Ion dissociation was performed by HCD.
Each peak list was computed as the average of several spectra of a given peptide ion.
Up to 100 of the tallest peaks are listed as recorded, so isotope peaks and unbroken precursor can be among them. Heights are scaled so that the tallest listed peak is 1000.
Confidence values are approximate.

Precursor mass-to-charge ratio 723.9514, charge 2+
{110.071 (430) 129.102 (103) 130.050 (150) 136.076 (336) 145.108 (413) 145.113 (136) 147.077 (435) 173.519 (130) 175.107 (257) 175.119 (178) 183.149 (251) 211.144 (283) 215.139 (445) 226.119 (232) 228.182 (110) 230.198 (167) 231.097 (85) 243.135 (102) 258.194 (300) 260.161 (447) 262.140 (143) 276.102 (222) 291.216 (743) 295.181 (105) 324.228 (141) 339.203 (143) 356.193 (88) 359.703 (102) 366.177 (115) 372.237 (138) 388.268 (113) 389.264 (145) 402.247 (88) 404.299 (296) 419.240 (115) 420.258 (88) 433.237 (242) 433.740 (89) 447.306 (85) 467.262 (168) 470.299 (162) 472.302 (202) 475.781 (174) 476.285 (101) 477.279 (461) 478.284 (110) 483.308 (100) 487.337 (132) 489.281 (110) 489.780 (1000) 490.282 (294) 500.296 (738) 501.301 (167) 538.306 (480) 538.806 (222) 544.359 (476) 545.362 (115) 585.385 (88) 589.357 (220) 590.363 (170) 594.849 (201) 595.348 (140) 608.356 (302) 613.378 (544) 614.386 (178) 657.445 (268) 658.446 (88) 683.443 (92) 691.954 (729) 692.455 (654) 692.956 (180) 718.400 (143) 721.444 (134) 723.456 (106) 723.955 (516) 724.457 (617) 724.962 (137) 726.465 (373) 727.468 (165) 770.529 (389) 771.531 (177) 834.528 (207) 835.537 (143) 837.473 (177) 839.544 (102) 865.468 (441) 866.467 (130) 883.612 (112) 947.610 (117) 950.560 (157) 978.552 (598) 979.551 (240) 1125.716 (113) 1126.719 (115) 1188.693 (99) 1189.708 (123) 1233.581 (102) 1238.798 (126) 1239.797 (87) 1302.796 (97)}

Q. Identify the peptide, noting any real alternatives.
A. [+144.1021]-LNQILIGM[+15.9949]LK[+144.1021] (almost certain, 99%)

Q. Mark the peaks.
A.
| m/z | ion |
|---|---|
| 145.108 | tag ion |
| 230.198 | a1 |
| 258.194 | b1 |
| 291.216 | y1 |
| 356.193 | internal-NQI |
| 372.237 | b2 |
| 404.299 | y2 |
| 472.302 | a3 |
| 487.337 | y3-CH4SO |
| 500.296 | b3 |
| 501.301 | b3 13C |
| 544.359 | y4-CH4SO |
| 545.362 | y4-CH4SO 13C |
| 585.385 | a4 |
| 608.356 | y4 |
| 613.378 | b4 |
| 614.386 | b4 13C |
| 657.445 | y5-CH4SO |
| 658.446 | y5-CH4SO 13C |
| 691.954 | precursor-CH4SO 2+ |
| 692.455 | precursor-CH4SO 2+ 13C |
| 692.956 | precursor-CH4SO 2+ 13C2 |
| 721.444 | y5 |
| 723.955 | precursor 2+ |
| 724.457 | precursor 2+ 13C |
| 724.962 | precursor 2+ 13C2 |
| 726.465 | b5 |
| 727.468 | b5 13C |
| 770.529 | y6-CH4SO |
| 771.531 | y6-CH4SO 13C |
| 834.528 | y6 |
| 835.537 | y6 13C |
| 839.544 | b6 |
| 883.612 | y7-CH4SO |
| 947.610 | y7 |
| 1125.716 | y9-CH4SO |
| 1126.719 | y9-CH4SO 13C |
| 1189.708 | y9 |

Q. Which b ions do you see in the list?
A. b1, b2, b3, b4, b5 and b6.